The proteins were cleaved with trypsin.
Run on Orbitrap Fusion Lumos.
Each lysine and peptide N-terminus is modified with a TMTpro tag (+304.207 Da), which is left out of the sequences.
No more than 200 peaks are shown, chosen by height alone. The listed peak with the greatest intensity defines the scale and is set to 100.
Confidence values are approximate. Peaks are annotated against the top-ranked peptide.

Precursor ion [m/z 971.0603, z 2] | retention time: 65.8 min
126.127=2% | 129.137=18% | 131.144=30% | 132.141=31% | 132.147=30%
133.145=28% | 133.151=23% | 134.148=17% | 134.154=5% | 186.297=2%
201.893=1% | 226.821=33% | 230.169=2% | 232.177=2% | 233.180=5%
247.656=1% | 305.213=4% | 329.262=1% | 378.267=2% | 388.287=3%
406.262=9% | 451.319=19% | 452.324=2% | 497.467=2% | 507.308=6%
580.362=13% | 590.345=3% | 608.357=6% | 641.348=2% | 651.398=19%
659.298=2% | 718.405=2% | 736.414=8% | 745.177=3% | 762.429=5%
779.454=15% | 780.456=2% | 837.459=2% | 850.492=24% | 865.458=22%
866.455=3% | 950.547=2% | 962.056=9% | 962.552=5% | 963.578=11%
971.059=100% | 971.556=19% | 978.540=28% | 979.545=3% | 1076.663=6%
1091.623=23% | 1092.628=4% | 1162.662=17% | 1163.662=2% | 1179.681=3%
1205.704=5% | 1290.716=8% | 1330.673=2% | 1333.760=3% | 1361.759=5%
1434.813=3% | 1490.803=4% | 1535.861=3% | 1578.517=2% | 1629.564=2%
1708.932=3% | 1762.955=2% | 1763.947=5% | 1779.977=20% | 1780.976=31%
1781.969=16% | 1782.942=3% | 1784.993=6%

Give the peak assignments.
  126.127 reporter ion
  129.137 reporter ion
  131.144 reporter ion
  132.141 reporter ion
  132.147 reporter ion
  133.145 reporter ion
  133.151 reporter ion
  134.148 reporter ion
  134.154 reporter ion
  305.213 whole tag
  378.267 a1
  406.262 b1
  451.319 y1
  452.324 y1 iso1
  507.308 b2
  580.362 y2
  590.345 b3-H2O
  608.357 b3
  651.398 y3
  718.405 b4-H2O
  736.414 b4
  762.429 y4-NH3
  779.454 y4
  780.456 y4 iso1
  837.459 a5
  850.492 y5
  865.458 b5
  866.455 b5 iso1
  950.547 a6
  962.056 precursor-H2O++
  962.552 precursor-H2O++ iso1
  963.578 y6
  971.059 precursor++
  971.556 precursor++ iso1
  978.540 b6
  979.545 b6 iso1
  1076.663 y7
  1091.623 b7
  1092.628 b7 iso1
  1162.662 b8
  1163.662 b8 iso1
  1205.704 y8
  1290.716 b9
  1333.760 y9
  1361.759 b10
  1434.813 y10
  1490.803 b11
  1535.861 y11

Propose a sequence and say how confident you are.
TTTQELLAQAEK
How sure: 0.99